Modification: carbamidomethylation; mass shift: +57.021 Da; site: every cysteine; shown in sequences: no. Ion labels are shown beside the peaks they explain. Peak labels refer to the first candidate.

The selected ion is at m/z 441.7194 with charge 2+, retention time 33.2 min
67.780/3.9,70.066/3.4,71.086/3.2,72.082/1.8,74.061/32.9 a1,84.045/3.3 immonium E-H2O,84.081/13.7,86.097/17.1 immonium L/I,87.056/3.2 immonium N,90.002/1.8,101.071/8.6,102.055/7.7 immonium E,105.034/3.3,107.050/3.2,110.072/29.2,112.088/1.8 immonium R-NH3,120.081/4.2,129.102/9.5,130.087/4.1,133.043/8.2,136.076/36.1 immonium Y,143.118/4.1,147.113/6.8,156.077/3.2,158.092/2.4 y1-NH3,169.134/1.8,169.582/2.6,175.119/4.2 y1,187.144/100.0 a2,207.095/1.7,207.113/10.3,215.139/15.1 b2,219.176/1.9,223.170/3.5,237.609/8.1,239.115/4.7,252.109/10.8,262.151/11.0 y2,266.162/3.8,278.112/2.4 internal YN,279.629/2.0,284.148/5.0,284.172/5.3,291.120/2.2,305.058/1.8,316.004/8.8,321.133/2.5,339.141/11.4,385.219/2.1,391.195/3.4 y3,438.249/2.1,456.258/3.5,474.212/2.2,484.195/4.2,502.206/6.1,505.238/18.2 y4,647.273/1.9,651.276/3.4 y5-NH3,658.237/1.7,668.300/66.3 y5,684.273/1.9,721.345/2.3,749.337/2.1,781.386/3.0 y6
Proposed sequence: TLYNESR - high
Formula: C37H59N11O14
Precursor error: -0.1 ppm
Share of listed intensity explained: 59%
Cleavages seen: 6 of 6
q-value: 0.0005
Measured neutral mass: 881.424 Da
Order taken from the database: none

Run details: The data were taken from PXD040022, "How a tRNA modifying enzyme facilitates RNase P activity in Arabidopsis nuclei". Organism of origin: Nicotiana benthamiana. Sample conditions: material: leaves; extract: immunoprecipitation. The peptides come from proteins digested with trypsin. Which instrument? Q Exactive.